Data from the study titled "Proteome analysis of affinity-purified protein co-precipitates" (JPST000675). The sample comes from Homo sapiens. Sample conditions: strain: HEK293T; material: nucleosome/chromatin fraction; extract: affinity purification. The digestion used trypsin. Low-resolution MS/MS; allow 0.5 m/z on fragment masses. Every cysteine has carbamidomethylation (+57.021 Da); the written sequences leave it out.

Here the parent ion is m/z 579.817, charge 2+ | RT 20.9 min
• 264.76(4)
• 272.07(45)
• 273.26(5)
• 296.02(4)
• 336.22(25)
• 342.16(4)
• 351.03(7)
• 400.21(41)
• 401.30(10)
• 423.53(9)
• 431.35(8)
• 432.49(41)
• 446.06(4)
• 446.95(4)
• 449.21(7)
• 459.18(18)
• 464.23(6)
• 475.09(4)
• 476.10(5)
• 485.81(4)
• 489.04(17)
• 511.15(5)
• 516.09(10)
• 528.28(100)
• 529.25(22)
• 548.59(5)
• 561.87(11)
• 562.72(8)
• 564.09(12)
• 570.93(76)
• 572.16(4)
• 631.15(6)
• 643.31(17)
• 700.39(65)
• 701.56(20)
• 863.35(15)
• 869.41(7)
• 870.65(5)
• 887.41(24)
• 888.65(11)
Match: [Gln->pyro-Glu]-QALYGDKKPR (99%)
Modifications: cyclisation to pyroglutamate on the N-terminus | Formula: C52H83N15O15 | Bond coverage: 7 of 9 | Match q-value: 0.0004 | Taxon: Homo sapiens | Precursor neutral mass: 1157.619 Da | Residues the ladder does not order: Q1-A2, P9-R10
Peak identities: 528.28 = y(4) | 570.93 = parent-H2O++ | 700.39 = y(6) | 272.07 = y(2) | 400.21 = y(3) | 432.49 = y(7)++ | 887.41 = b(8) | 529.25 = y(4) 13C | 701.56 = y(6) 13C | 459.18 = b(4) | 489.04 = y(8)++ | 643.31 = y(5) | 863.35 = y(7) | 401.30 = y(3) 13C | 516.09 = b(5) | 869.41 = b(8)-H2O | 631.15 = b(6) | 296.02 = b(3)